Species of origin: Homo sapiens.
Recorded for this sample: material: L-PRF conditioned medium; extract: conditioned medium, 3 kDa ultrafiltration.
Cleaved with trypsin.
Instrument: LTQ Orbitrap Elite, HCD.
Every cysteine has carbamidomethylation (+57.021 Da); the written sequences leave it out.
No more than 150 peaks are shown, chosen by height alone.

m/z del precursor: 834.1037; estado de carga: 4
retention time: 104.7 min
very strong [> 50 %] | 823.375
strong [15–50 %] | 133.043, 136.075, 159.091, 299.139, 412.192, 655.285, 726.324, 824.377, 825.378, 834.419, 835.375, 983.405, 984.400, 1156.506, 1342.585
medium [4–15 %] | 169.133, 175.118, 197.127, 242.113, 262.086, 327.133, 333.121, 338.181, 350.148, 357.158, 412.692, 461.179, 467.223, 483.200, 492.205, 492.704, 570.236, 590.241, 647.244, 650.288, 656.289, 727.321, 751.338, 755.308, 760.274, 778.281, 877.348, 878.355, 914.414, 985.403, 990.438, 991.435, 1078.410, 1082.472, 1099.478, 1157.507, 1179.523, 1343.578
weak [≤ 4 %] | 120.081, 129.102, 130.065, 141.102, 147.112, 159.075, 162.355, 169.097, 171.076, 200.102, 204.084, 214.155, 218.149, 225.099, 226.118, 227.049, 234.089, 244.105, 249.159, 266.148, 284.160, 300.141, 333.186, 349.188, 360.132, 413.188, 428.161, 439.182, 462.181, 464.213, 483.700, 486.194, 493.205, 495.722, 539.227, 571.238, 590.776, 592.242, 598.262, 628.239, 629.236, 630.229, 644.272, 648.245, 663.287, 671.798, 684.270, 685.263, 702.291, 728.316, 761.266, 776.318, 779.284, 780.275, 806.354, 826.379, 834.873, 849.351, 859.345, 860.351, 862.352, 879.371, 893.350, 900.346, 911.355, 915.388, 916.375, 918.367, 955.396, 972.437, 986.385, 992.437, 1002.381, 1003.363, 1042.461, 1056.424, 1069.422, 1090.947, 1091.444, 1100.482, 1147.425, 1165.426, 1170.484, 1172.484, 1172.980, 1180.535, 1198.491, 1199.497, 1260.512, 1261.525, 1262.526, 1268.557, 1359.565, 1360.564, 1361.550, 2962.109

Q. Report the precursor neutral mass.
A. The expression (m/z − 1.00728) × 4 evaluates to 3332.386 Da.

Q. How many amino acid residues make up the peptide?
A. Peptide length = 29 residues.

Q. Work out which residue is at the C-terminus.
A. Arginine, symbol R.

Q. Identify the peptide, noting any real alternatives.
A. TCAQEGMVLYGWTDHSACSPVCPAGMEYR [0.99]

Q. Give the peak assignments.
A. 823.375: y7, 824.377: y7 iso1, 983.405: y8, 136.075: immonium Y, 133.043: immonium C(cam), 159.091: immonium W, 726.324: y6, 984.400: y8 iso1, 655.285: y5, 412.192: y7²⁺, 825.378: y7 iso2, 492.205: y8²⁺, 877.348: b8, 262.086: b2, 338.181: y2, 169.133: int. PV-CO, 778.281: b7, 985.403: y8 iso2, 412.692: y7²⁺ iso1, 492.704: y8²⁺ iso1, 461.179: b4, 727.321: y6 iso1, 990.438: b9, 656.289: y5 iso1, 333.121: b3, 1179.523: y10, 357.158: int. PVC, 647.244: b6, 1082.472: y9, 175.118: y1, 483.200: y8-H2O²⁺, 878.355: b8 iso1, 467.223: y3, 991.435: b9 iso1, 760.274: b7-H2O, 197.127: int. PV, 169.097: int. PA, 826.379: y7 iso3, 360.132: int. CAQ, 806.354: y7-NH3, 598.262: y4, 483.700: y8-H2O²⁺ iso1, 629.236: b6-H2O, 141.102: int. PA-CO, 915.388: y24³⁺, 779.284: b7 iso1, 1180.535: y10 iso1, 1172.980: y20²⁺ iso1, 1091.444: y19²⁺ iso1, 493.205: y8²⁺ iso2, 992.437: b9 iso2, 648.245: b6 iso1, 234.089: a2, 860.351: b8-H2O iso1, 1069.422: b19-NH3²⁺, 1359.565: b25-H2O²⁺, 859.345: b8-H2O, 266.148: int. SPV-H2O, 1090.947: y19²⁺, 226.118: int. PAG, 1172.484: y20²⁺, 849.351: a8, 284.160: int. SPV, 200.102: int. AQ, 159.075: int. SA, 244.105: int. GW, 225.099: int. HS, 462.181: b4 iso1
Probably co-isolated: YYWGGQYTWDMAK (2+), giving 147.112: y1, 218.149: y2, 327.133: b2, 349.188: y3, 464.213: y4, 570.236: b4, 751.338: y6, 755.308: b6, 1042.461: y8, 1099.478: y9, 1156.506: y10, 1342.585: y11